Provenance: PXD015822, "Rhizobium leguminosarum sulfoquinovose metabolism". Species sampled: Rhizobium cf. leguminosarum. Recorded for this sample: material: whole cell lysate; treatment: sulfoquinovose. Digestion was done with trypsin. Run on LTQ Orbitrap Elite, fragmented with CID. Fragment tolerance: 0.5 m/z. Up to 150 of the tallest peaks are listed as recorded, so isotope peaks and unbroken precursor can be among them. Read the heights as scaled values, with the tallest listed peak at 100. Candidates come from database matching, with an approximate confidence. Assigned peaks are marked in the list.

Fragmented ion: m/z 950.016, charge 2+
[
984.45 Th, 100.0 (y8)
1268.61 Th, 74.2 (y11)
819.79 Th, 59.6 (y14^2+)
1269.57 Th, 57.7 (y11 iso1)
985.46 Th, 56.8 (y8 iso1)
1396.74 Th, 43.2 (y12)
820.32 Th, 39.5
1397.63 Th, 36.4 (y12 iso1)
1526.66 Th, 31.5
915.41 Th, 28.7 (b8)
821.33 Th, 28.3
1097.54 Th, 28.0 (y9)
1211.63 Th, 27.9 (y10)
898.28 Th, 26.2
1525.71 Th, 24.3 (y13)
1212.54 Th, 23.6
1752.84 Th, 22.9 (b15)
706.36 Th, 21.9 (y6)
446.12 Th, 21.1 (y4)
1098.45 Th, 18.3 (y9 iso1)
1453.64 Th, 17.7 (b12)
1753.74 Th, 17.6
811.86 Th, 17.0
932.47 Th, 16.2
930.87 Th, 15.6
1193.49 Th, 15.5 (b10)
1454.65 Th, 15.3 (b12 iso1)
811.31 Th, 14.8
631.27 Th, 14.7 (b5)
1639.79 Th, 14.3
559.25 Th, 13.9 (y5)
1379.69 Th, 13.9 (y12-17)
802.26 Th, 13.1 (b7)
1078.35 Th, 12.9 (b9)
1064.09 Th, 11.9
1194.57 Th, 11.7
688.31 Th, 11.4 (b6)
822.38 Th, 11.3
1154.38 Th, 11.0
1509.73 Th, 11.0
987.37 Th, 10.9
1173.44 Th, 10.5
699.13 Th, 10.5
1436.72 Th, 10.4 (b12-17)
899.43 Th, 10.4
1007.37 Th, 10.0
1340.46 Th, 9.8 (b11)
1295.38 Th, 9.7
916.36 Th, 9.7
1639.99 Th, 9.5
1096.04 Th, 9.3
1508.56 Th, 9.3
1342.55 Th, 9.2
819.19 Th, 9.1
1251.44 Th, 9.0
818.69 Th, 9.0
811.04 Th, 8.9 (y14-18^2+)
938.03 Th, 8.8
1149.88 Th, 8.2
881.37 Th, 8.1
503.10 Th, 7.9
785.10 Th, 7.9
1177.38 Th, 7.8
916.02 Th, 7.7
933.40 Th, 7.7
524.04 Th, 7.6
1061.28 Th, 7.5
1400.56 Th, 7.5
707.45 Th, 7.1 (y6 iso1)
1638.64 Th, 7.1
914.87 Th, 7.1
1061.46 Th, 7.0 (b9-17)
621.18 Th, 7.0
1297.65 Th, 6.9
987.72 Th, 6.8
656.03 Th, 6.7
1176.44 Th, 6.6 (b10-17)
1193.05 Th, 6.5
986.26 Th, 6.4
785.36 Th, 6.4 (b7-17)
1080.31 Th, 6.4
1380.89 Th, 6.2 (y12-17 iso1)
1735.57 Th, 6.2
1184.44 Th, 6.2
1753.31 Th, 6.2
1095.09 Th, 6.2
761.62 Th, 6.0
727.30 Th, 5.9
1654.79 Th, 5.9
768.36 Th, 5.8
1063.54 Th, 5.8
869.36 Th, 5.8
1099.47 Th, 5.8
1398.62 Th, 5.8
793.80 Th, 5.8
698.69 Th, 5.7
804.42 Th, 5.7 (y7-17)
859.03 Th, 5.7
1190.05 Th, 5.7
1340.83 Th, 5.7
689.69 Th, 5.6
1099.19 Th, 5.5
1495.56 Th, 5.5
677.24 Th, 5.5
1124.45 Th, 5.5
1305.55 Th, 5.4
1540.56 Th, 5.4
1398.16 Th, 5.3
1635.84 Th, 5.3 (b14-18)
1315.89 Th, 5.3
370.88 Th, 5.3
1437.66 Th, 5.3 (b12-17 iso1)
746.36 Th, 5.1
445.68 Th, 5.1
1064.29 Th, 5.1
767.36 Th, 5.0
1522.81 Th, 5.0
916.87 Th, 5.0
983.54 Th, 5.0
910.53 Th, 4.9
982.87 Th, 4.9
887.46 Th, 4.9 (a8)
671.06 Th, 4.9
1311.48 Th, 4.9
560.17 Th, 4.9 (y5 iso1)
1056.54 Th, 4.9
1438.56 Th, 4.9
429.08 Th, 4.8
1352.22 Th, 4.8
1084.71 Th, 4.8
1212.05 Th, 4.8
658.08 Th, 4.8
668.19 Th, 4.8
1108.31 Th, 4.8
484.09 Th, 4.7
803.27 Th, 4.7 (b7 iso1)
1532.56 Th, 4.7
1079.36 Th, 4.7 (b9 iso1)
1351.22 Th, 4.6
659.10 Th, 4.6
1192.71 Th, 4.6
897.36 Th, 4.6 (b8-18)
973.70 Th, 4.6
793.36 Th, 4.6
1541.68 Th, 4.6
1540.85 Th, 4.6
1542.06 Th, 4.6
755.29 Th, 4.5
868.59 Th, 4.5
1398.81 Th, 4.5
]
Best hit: FILEQGNIYDFLSLVK (0.99)
Calculated mass: 1898.0190 Da
Share of listed intensity explained: 49%
Backbone bonds with an ion: 12 of 15